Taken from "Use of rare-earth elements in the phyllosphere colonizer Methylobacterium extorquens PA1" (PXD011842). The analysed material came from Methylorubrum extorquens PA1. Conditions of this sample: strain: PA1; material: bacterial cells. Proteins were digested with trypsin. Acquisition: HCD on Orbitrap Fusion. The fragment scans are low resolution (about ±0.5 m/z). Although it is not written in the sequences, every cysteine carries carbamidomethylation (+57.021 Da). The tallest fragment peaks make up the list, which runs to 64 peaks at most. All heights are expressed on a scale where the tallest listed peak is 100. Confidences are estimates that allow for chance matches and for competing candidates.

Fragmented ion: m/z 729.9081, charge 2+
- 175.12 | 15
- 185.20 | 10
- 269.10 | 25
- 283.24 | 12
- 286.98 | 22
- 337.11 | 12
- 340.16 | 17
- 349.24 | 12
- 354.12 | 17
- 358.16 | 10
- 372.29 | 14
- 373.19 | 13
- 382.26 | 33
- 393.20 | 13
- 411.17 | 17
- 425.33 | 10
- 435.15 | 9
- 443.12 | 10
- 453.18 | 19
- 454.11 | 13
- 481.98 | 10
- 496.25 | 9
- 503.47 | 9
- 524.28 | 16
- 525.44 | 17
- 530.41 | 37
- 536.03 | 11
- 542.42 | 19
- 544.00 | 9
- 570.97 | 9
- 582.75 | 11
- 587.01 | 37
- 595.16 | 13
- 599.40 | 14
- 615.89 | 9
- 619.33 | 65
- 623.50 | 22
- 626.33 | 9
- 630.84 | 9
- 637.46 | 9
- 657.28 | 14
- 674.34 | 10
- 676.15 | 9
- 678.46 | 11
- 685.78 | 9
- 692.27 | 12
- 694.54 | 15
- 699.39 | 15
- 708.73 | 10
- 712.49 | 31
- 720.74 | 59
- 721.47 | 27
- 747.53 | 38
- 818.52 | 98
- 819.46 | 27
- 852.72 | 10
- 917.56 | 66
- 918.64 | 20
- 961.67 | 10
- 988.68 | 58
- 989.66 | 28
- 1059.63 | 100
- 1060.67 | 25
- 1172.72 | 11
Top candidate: AGGTIAAVAKPEFAR (prob. 0.99)
PTMs: none
Precursor mass error: +1.8 ppm
Bonds covered: 10 of 14
Protein: Folate-binding protein YgfZ (BK022_21395, A0A1S1P1T5)
Position in protein: 259-273
Organism: Methylorubrum extorquens
Measured neutral mass: 1457.802 Da
Order not shown by the fragments: A1-G3, P11-E12, F13-A14
Peak identities: y1 175.12; b4-H2O 269.10; a5 372.29; b5-H2O 382.26; y3 393.20; b6-H2O 453.18; b7-H2O 524.28; y10++ 530.41; b7 542.42; y11++ 587.01; y5 619.33; b8-H2O 623.50; y12++ 637.46; b9-H2O or y14++ 694.54; b9 712.49; prec-H2O++ 720.74; y6 747.53; y7 818.52; y7 13C 819.46; y8 917.56; y8 13C 918.64; y9 988.68; y9 13C 989.66; y10 1059.63; y10 13C 1060.67; y11 1172.72